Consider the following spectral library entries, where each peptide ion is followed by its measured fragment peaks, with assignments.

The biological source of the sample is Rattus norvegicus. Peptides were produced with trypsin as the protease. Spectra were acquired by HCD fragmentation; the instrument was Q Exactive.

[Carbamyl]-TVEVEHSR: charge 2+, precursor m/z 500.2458
Ion at 145.061, int. 14 [b1]
Ion at 147.112, int. 17
Ion at 173.128, int. 44
Ion at 175.119, int. 49 [y1]
Ion at 201.123, int. 28 [internal-VE-CO]
Ion at 203.085, int. 7
Ion at 226.118, int. 40 [b2-H2O]
Ion at 229.118, int. 9 [internal-VE]
Ion at 231.113, int. 21
Ion at 249.123, int. 31
Ion at 252.109, int. 29
Ion at 262.150, int. 24 [y2]
Ion at 312.178, int. 9
Ion at 365.192, int. 27
Ion at 369.678, int. 20 [b6^2]
Ion at 373.149, int. 8
Ion at 399.209, int. 32 [y3]
Ion at 404.227, int. 8
Ion at 411.244, int. 22
Ion at 428.217, int. 20 [y7^2]
Ion at 436.717, int. 7
Ion at 456.256, int. 8
Ion at 492.234, int. 7
Ion at 528.253, int. 50 [y4]
Ion at 540.288, int. 24
Ion at 567.281, int. 7
Ion at 576.270, int. 7
Ion at 577.266, int. 6
Ion at 591.308, int. 15
Ion at 611.325, int. 26
Ion at 627.321, int. 66 [y5]
Ion at 705.354, int. 30
Ion at 706.339, int. 8
Ion at 708.343, int. 7
Ion at 725.369, int. 42
Ion at 738.349, int. 21 [b6]
Ion at 739.342, int. 8 [y6-NH3]
Ion at 755.423, int. 6
Ion at 756.356, int. 100 [y6]
Ion at 855.425, int. 25 [y7]
How sure: 90%

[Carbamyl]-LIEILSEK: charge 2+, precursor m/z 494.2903
Ion at 146.094, int. 2
Ion at 147.112, int. 15 [y1]
Ion at 157.097, int. 41 [b1]
Ion at 177.112, int. 8
Ion at 183.112, int. 2 [internal-LS-H2O]
Ion at 189.088, int. 2
Ion at 197.128, int. 2
Ion at 199.180, int. 40 [internal-IL-CO]
Ion at 201.124, int. 3 [internal-LS]
Ion at 215.138, int. 18 [internal-IE-CO]
Ion at 225.125, int. 2 [internal-IE-H2O]
Ion at 225.159, int. 10
Ion at 227.175, int. 16 [internal-IL]
Ion at 240.134, int. 2
Ion at 242.186, int. 2 [a2]
Ion at 243.133, int. 38 [internal-IE]
Ion at 253.153, int. 2
Ion at 258.144, int. 13 [y2-H2O]
Ion at 270.181, int. 16 [b2]
Ion at 276.155, int. 13 [y2]
Ion at 312.156, int. 2 [internal-LSE-H2O]
Ion at 314.208, int. 3 [internal-ILS]
Ion at 330.165, int. 3 [internal-LSE]
Ion at 338.207, int. 6 [internal-IEI-H2O]
Ion at 345.177, int. 3 [y3-H2O]
Ion at 356.217, int. 22 [internal-IEI]
Ion at 363.186, int. 63 [y3]
Ion at 398.235, int. 2
Ion at 399.223, int. 13 [b3]
Ion at 407.228, int. 2
Ion at 425.240, int. 10
Ion at 443.251, int. 6 [internal-EILS]
Ion at 458.258, int. 3 [y4-H2O]
Ion at 476.271, int. 44 [y4]
Ion at 554.278, int. 2
Ion at 589.353, int. 42 [y5]
Ion at 700.383, int. 16 [y6-H2O]
Ion at 718.396, int. 100 [y6]
Ion at 748.211, int. 2
Ion at 831.478, int. 52 [y7]
How sure: 90%

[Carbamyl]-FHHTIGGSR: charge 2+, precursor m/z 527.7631
Ion at 156.077, int. 5
Ion at 166.060, int. 6
Ion at 175.119, int. 12 [y1]
Ion at 239.114, int. 8 [internal-HT]
Ion at 242.149, int. 6
Ion at 244.165, int. 2
Ion at 257.139, int. 15
Ion at 258.098, int. 5
Ion at 268.107, int. 8
Ion at 275.124, int. 10 [internal-HH]
Ion at 285.134, int. 30
Ion at 328.139, int. 28 [b2]
Ion at 355.188, int. 16 [y7-H2O^2]
Ion at 359.166, int. 4 [y4-NH3]
Ion at 364.194, int. 15 [y7^2]
Ion at 376.193, int. 17 [y4]
Ion at 415.208, int. 3
Ion at 416.734, int. 3
Ion at 422.192, int. 6
Ion at 423.719, int. 12 [y8-H2O^2]
Ion at 432.725, int. 21 [y8^2]
Ion at 437.205, int. 4 [a3]
Ion at 489.282, int. 18 [y5]
Ion at 490.277, int. 6
Ion at 506.262, int. 11
Ion at 506.756, int. 7
Ion at 519.244, int. 5 [parent-NH3^2]
Ion at 519.743, int. 7 [parent-NH3^2 M+1]
Ion at 546.292, int. 3
Ion at 566.364, int. 3
Ion at 572.314, int. 4 [y6-H2O]
Ion at 590.324, int. 69 [y6]
Ion at 600.314, int. 4
Ion at 709.373, int. 16 [y7-H2O]
Ion at 710.365, int. 9
Ion at 713.356, int. 19
Ion at 727.250, int. 3
Ion at 727.382, int. 100 [y7]
Ion at 770.370, int. 5
Ion at 814.404, int. 15
How sure: 85%

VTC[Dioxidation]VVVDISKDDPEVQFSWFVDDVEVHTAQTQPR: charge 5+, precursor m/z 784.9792
Ion at 159.091, int. 67 [Imm-W]
Ion at 173.128, int. 16 [a2]
Ion at 201.123, int. 21 [b2]
Ion at 227.102, int. 17 [internal-PE]
Ion at 272.171, int. 23 [y2]
Ion at 274.118, int. 17 [internal-SW]
Ion at 330.129, int. 15 [internal-VDD]
Ion at 334.139, int. 21
Ion at 336.121, int. 15 [b3]
Ion at 345.156, int. 15
Ion at 369.213, int. 21
Ion at 417.178, int. 14 [b4-H2O]
Ion at 459.170, int. 13 [internal-DDVE]
Ion at 469.743, int. 15 [y8^2]
Ion at 501.278, int. 15 [y4]
Ion at 516.249, int. 18 [b5-H2O]
Ion at 558.239, int. 13
Ion at 629.336, int. 18 [y5]
Ion at 633.334, int. 18 [b6]
Ion at 690.844, int. 22 [y12^2]
Ion at 700.375, int. 33 [y6]
Ion at 717.318, int. 14
Ion at 748.358, int. 62 [b7]
Ion at 758.354, int. 21 [b14-NH3^2]
Ion at 771.350, int. 14
Ion at 797.894, int. 73 [y14^2]
Ion at 801.419, int. 58 [y7]
Ion at 871.427, int. 88 [y15^2]
Ion at 900.396, int. 19
Ion at 938.478, int. 100 [y8]
Ion at 964.464, int. 32 [y16^2]
Ion at 999.466, int. 35 [y17-NH3^2]
Ion at 1007.981, int. 28 [y17^2]
Ion at 1037.542, int. 37 [y9]
Ion at 1081.518, int. 21 [y18^2]
Ion at 1121.525, int. 37
Ion at 1127.510, int. 13
Ion at 1166.592, int. 41 [y10]
Ion at 1495.708, int. 16 [y13]
Ion at 1496.699, int. 17 [y13 M+1]
How sure: 85%